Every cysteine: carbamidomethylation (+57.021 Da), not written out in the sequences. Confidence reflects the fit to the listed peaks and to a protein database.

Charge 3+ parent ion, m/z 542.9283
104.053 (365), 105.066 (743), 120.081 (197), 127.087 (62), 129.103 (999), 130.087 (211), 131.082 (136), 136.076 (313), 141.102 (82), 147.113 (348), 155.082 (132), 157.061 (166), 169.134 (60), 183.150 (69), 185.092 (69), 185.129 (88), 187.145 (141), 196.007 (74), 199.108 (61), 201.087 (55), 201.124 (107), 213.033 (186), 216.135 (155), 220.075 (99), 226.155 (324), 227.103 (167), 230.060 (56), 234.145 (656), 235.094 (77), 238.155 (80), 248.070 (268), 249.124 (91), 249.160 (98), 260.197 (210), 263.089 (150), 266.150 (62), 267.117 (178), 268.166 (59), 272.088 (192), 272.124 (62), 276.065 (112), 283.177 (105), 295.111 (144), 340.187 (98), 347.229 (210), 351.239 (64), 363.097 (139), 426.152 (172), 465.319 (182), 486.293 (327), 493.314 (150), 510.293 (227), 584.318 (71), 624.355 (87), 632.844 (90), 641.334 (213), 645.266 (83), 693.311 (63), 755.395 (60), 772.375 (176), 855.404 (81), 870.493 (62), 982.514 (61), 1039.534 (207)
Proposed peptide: SCDPKGPLMMYISK
Posterior probability: 99%
Competing matches: none
Formula: C70H115N17O21S3 | Matched intensity: 52% | Species: Mus musculus | Precursor neutral mass: 1625.763 Da
Assigned peaks:
104.05  Imm-M
129.10  y1-H2O
130.09  y1-NH3
136.08  Imm-Y
147.11  y1
216.14  y2-H2O
220.08  a2
230.06  b2-H2O
234.15  y2
248.07  b2
268.17  internal GPL
283.18  internal PKG
347.23  y3
363.10  b3
426.15  internal MMY
493.31  internal PKGPL
510.29  y4
584.32  y10²⁺
624.36  internal PKGPLM
632.84  y11²⁺
641.33  y5
645.27  b6
772.38  y6
855.40  b8
982.51  y8
1039.53  y9

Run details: Species sampled: Mus musculus. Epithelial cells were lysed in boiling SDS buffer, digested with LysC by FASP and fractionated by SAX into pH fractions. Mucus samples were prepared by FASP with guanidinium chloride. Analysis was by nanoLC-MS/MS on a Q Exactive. The sample: fraction: SAX fraction pH 11. Fragmentation was done with HCD.